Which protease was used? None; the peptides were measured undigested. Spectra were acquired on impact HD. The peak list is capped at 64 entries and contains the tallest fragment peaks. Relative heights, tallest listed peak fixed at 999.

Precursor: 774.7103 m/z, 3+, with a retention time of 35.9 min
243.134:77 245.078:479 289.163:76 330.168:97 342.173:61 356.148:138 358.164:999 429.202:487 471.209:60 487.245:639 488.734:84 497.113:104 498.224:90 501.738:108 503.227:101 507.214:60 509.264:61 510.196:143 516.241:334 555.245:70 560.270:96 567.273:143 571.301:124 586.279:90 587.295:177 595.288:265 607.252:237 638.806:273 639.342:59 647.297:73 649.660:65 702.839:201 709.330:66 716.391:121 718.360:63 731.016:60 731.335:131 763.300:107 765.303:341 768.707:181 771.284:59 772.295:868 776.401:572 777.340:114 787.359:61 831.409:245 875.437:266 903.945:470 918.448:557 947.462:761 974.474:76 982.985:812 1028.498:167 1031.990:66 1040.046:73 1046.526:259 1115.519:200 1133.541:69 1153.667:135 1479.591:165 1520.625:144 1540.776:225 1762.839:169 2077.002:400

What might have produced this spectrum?
* DEIASGFRQGGASQSDKTPEEL - firm, 99%

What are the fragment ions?
y2-H2O at 243.134, b2 at 245.078, a3 at 330.168, internal-PEE at 356.148, b3 at 358.164, b4 at 429.202, y4 at 487.245, b5-H2O at 498.224, b5 at 516.241, b6-H2O at 555.245, y10^2 at 567.273, b12-H2O^2 at 586.279, b12^2 at 595.288, b13^2 at 638.806, b14^2 at 702.839, y6 at 716.391, prec-H2O^3 at 768.707, y7 at 831.409, y16^2 at 875.437, y17^2 at 903.945, y8 at 918.448, y18^2 at 947.462, y19-NH3^2 at 974.474, y19^2 at 982.985, y9-H2O at 1028.498, y9 at 1046.526, y10-H2O at 1115.519, y10 at 1133.541

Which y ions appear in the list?
y4, y6, y7, y8, y9, y10, y16, y17, y18 and y19.